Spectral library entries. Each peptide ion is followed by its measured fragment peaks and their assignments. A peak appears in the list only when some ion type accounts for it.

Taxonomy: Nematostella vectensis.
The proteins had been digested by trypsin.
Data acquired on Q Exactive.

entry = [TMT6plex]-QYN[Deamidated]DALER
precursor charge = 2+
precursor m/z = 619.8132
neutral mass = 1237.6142
#peak_mz, I(rel), ion
102.055, 9, imm E
112.087, 10, imm R-NH3
136.075, 3, imm Y
157.108, 3, y1-H2O
157.133, 3, int(AL-CO)
158.092, 12, y1-NH3
175.118, 100, y1
185.128, 4, int(AL)
187.070, 1, int(DA)
215.138, 2, int(LE-CO)
230.169, 52, cleaved tag
231.060, 2, int(N[Deamidated]D)
243.134, 4, int(LE)
279.097, 1, int(YN[Deamidated])
287.134, 11, y2-NH3
302.097, 3, int(N[Deamidated]DA)
304.160, 6, y2
330.232, 14, a1
358.227, 26, b1
394.123, 3, int(YN[Deamidated]D)
400.218, 5, y3-NH3
417.244, 4, y3
465.160, 3, int(YN[Deamidated]DA)
471.255, 3, y4-NH3
488.281, 67, y4
493.295, 3, a2
521.291, 7, b2
586.279, 3, y5-NH3
603.307, 36, y5
610.807, 3, precursor-H2O(2+)
611.301, 7, precursor-NH3(2+)
636.316, 32, b3
701.308, 1, y6-NH3
718.335, 6, y6
751.343, 76, b4
794.383, 3, a5
822.380, 48, b5
881.396, 16, y7
907.466, 7, a6
918.430, 1, b6-NH3
935.463, 23, b6
1036.508, 4, a7
1064.505, 13, b7
//
Certainty: near certain, 99%

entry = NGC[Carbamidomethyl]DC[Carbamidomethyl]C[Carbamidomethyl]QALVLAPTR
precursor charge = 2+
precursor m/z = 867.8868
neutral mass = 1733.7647
#peak_mz, I(rel), ion
101.071, 6, imm Q
112.087, 6, imm R-NH3
133.042, 55, imm C(cam)
144.076, 8, a2
155.044, 4, b2-NH3
157.107, 3, y1-H2O
172.071, 23, b2
175.118, 51, y1
181.096, 3, int(PT-H2O)
199.107, 7, int(PT)
213.158, 3, int(LV)
218.058, 8, int(GC[Carbamidomethyl])
259.138, 5, y2-NH3
276.063, 15, int(C[Carbamidomethyl]D)
276.165, 6, y2
284.194, 4, int(ALV)
289.095, 12, int(C[Carbamidomethyl]Q)
313.185, 7, int(QAL)
315.074, 13, b3-NH3
321.065, 5, int(C[Carbamidomethyl]C[Carbamidomethyl])
332.101, 25, b3
333.083, 7, int(GC[Carbamidomethyl]D)
356.191, 40, y3-NH3
360.132, 9, int(C[Carbamidomethyl]QA)
373.218, 100, y3
427.228, 12, y4-NH3
429.117, 7, b4-H2O
430.099, 8, b4-NH3
436.094, 11, int(C[Carbamidomethyl]DC[Carbamidomethyl])
444.254, 86, y4
447.127, 11, b4
449.124, 6, int(C[Carbamidomethyl]C[Carbamidomethyl]Q)
520.158, 4, int(C[Carbamidomethyl]C[Carbamidomethyl]QA)
557.338, 66, y5
589.141, 4, b5-H2O
607.153, 3, b5
656.407, 45, y6
769.489, 37, y7
840.526, 34, y8
951.560, 6, y9-NH3
968.585, 19, y9
1128.616, 20, y10
1288.646, 14, y11
1403.672, 10, y12
//
Certainty: near certain, 99%